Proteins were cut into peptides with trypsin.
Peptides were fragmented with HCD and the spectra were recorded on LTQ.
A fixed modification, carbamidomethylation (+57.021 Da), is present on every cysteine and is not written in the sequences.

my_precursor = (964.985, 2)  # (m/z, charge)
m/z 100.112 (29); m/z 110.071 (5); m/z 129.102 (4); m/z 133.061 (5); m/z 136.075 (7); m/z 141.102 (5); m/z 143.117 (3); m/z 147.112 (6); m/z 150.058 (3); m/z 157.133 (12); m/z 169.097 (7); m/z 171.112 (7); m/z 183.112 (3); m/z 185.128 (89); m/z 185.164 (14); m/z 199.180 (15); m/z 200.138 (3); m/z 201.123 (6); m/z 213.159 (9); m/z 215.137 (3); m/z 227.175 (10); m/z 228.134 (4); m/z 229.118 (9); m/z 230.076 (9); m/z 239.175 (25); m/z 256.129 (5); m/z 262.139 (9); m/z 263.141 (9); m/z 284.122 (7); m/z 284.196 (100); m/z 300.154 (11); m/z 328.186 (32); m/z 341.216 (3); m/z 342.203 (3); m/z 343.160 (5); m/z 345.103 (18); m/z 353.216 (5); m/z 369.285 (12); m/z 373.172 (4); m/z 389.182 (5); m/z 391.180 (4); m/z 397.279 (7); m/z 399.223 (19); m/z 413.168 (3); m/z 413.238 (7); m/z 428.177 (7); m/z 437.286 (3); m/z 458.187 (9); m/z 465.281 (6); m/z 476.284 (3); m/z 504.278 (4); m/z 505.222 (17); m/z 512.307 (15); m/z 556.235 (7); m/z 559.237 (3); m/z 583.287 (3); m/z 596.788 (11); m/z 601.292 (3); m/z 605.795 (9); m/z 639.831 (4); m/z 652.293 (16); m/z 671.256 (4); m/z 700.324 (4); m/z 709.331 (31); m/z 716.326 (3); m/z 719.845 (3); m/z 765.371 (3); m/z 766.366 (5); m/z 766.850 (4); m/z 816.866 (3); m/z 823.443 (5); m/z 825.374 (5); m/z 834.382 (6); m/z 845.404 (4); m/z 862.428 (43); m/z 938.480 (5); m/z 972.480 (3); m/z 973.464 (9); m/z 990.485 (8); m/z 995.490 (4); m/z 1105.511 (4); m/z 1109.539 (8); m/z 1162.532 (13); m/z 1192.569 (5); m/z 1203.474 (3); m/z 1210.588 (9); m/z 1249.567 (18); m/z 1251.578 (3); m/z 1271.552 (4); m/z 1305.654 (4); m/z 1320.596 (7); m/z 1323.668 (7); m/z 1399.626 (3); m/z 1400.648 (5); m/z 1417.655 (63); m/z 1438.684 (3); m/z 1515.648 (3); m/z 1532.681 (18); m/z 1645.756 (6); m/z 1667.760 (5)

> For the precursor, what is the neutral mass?
A neutral mass of 1927.955 Da follows from (m/z − 1.00728) × 2.

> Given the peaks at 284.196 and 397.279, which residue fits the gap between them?
Subtraction gives 113.083, which matches the residue mass of leucine or isoleucine (L/I) (113.084).

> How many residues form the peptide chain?
18 residues long.

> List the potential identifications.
{"LAVIDPASGDQPLFNEDK": "99%"}

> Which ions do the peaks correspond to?
147.11 is y(1) | 262.14 is y(2) | 391.18 is y(3) | 505.22 is y(4) | 652.29 is y(5) | 765.37 is y(6) | 862.43 is y(7) | 990.49 is y(8) | 1105.51 is y(9) | 1162.53 is y(10) | 1249.57 is y(11) | 1320.60 is y(12) | 1417.66 is y(13) | 709.33 is y(13)²⁺ | 1532.68 is y(14) | 766.85 is y(14)²⁺ | 1645.76 is y(15) | 185.13 is b(2) | 284.20 is b(3) | 397.28 is b(4) | 512.31 is b(5) | 129.10 is y(1)-H2O | 373.17 is y(3)-H2O | 845.40 is y(7)-NH3 | 972.48 is y(8)-H2O | 973.46 is y(8)-NH3 | 700.32 is y(13)-H2O²⁺ | 1515.65 is y(14)-NH3 | 157.13 is a(2) | 369.29 is a(4) | 141.10 is int(PA-CO) | 143.12 is int(AV-CO) | 169.10 is int(PA) | 171.11 is int(AV) | 185.16 is int(VI-CO) | 201.12 is int(ID-CO) | 213.16 is int(VI) | 229.12 is int(ID) | 256.13 is int(PAS) | 284.12 is int(DPA) | 328.19 is int(VID) | 399.22 is int(AVID) | 428.18 is int(PASGD) | 556.24 is int(PASGDQ) | 601.29 is int(PLFNE) | 716.33 is int(PLFNED)

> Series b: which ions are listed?
b2, b3, b4 and b5.